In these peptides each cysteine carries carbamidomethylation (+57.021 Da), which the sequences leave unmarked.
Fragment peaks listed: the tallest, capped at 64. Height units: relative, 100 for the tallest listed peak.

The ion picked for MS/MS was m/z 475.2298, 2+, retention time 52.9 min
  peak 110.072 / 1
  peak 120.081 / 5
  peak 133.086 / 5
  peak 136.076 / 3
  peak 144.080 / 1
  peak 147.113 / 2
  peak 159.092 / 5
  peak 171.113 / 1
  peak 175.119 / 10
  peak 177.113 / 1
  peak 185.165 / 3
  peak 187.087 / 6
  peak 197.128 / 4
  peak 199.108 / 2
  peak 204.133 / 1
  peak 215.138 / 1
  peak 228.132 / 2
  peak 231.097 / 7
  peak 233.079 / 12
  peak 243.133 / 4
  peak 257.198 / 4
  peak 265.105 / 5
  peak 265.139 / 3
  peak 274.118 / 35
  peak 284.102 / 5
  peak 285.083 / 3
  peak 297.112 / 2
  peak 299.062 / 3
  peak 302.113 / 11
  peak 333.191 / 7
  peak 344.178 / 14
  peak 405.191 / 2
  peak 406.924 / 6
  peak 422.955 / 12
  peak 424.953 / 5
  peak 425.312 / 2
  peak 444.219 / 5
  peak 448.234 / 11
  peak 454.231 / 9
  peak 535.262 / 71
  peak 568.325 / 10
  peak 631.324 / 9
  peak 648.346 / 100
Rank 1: DWISSWR
Certainty: 0.90
Precursor mass error: -0.3 ppm | Explained intensity: 63% | Backbone bonds with an ion: 4 of 6 | Taxon: Chlamydomonas reinhardtii | Precursor neutral mass: 948.445 Da | Order not shown by the fragments: D1-W2, S5-W6
Labelled peaks:
  159.09 W immonium
  175.12 y1
  274.12 a2
  284.10 b2-H2O
  302.11 b2
  448.23 y3
  535.26 y4
  631.32 y5-NH3
  648.35 y5

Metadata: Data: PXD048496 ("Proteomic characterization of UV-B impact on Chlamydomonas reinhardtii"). Sample species: Chlamydomonas reinhardtii. Experimental condition: material: cells, membrane-enriched pellet; treatment: UV-B; time: 16 h; medium: High Salt Medium. Proteins were proteolysed with trypsin. Mass spectrometer used: Q Exactive HF.